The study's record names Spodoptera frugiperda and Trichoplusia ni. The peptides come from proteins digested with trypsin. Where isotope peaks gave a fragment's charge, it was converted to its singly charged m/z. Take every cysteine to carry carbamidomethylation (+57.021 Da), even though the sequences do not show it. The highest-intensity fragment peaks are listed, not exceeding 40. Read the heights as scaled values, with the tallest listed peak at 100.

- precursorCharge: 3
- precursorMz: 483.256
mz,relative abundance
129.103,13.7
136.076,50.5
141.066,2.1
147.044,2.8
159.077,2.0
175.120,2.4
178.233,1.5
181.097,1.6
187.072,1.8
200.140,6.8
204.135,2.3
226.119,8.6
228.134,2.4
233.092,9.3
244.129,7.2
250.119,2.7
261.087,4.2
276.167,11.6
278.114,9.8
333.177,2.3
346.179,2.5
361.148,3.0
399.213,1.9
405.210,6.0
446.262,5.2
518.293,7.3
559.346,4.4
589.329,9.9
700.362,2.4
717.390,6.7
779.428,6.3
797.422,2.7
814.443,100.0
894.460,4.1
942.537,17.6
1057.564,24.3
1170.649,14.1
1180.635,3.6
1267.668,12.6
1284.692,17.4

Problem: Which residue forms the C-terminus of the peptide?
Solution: Residue: arginine (R).

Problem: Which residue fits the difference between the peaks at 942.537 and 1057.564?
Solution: Peak-to-peak difference 115.027; matches aspartate (D), residue mass 115.027.

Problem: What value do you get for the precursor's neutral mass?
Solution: The value is 1446.746 Da, the product of (m/z − 1.00728) and 3.

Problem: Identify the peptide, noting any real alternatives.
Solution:
  YNIDKPQALETR [near certain, 99%]

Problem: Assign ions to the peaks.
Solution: imm. Y (136.076), y1 (175.120), int. NI-CO (200.140), int. PQ (226.119), int. NI (228.134), int. DK (244.129), a2 (250.119), b2-NH3 (261.087), y2 (276.167), b2 (278.114), y7-NH3^2 (399.213), y3 (405.210), y4 (518.293), y5 (589.329), y6-NH3 (700.362), y6 (717.390), y7-NH3 (797.422), y7 (814.443), y8 (942.537), y9 (1057.564), y10 (1170.649), y11-NH3 (1267.668), y11 (1284.692)

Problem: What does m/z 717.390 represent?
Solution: What appears at m/z 717.390 is y6, namely the last 6 residues (QALETR), charge 1+.